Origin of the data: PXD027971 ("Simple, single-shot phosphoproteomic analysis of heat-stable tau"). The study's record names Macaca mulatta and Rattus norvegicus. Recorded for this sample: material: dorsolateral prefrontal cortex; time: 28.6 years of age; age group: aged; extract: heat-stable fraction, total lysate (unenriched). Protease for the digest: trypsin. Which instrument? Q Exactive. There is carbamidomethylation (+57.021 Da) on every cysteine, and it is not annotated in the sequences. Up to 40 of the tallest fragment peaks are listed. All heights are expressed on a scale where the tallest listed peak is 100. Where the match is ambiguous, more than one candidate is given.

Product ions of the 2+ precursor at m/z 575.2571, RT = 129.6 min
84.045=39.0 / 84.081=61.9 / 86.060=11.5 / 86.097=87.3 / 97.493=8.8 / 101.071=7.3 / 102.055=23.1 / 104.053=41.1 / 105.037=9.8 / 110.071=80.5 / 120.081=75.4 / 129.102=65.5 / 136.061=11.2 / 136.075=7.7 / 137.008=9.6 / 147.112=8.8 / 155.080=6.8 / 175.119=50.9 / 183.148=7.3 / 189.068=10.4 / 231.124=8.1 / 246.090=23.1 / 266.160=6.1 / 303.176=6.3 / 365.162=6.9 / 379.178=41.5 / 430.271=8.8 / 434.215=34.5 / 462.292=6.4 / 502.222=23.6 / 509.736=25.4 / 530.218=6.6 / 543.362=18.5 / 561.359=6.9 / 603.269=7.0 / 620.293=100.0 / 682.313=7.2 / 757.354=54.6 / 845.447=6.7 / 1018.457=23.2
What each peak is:
620.293 → y4
110.071 → imm(H)
120.081 → imm(F)
757.354 → y5
175.119 → y1
379.178 → y5++
104.053 → imm(M)
84.045 → imm(Q-NH3)
434.215 → y3
509.736 → y8++
502.222 → a5
1018.457 → y8
246.090 → b3
189.068 → b2
101.071 → imm(Q)
603.269 → y4-NH3
530.218 → b5
303.176 → y2
Match: MGGFHWMQR
Estimated confidence: secure, 99%
PTMs: none
Molecular formula: C51H72N16O11S2
Calculated monoisotopic mass: 1148.5008 Da
Precursor error: -1.0 ppm
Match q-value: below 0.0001
Measured neutral mass: 1148.500 Da
Residues the ladder does not order: none